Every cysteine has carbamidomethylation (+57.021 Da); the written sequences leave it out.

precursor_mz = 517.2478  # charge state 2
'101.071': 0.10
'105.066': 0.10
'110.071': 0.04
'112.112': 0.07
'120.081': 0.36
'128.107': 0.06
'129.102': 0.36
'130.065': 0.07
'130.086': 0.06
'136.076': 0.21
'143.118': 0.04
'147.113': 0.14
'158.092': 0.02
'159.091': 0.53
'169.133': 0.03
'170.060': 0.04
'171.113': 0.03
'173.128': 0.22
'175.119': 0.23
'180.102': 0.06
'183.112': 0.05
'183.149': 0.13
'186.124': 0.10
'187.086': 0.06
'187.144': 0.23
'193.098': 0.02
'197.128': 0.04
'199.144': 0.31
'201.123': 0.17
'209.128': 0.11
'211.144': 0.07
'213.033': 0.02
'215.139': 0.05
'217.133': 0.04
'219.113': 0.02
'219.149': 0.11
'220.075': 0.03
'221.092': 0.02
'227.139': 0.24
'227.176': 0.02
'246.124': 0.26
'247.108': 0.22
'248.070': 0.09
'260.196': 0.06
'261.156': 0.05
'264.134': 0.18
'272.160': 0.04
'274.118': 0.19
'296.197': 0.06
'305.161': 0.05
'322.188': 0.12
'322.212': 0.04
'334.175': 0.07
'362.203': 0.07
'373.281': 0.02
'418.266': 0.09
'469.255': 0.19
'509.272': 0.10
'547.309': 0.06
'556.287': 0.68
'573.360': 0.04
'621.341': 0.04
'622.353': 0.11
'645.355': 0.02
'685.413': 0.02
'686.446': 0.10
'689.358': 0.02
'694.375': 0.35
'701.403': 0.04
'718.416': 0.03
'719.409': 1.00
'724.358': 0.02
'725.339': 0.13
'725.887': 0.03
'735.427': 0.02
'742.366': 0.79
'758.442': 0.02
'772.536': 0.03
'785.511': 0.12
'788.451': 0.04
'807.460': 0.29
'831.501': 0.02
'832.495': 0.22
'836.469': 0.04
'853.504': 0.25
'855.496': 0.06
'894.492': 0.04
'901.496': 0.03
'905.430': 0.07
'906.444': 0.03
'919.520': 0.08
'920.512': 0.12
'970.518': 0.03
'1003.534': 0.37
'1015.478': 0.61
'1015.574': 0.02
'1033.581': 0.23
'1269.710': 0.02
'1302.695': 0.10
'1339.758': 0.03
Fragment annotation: y1 175.119, y2 322.188, y3 469.255, y4 556.287, y5 742.366, y6 905.430, y1-NH3 158.092, y2-NH3 305.161, y5-H2O 724.358, y5-NH3 725.339, b2-H2O 274.118, a1 101.071, a2 264.134, immonium F 120.081, immonium Y 136.076, immonium W 159.091
Peptide matches:
#1 QYWSFFR: 0.99
Molecular formula: C52H64N12O11; Calculated monoisotopic mass: 1032.4818 Da; Cleavages seen: 6 of 6; Order taken from the database: none

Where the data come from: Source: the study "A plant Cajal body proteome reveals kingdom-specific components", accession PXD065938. organism=Nicotiana benthamiana. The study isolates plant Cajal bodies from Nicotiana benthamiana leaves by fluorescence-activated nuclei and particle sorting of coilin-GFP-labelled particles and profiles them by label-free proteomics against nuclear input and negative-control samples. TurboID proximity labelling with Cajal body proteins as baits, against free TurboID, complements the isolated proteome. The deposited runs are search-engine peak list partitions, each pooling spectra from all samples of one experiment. Conditions of this sample: material: leaf nuclear fractions and isolated Cajal bodies; extract: fluorescence-activated sorted nuclei and particles, crosslink reversed; method: label-free, Orbitrap Exploris 480, top20 HCD; pooled peak list. Digested with trypsin. Fragment peaks have been charge-reduced to 1+ wherever their charge could be determined.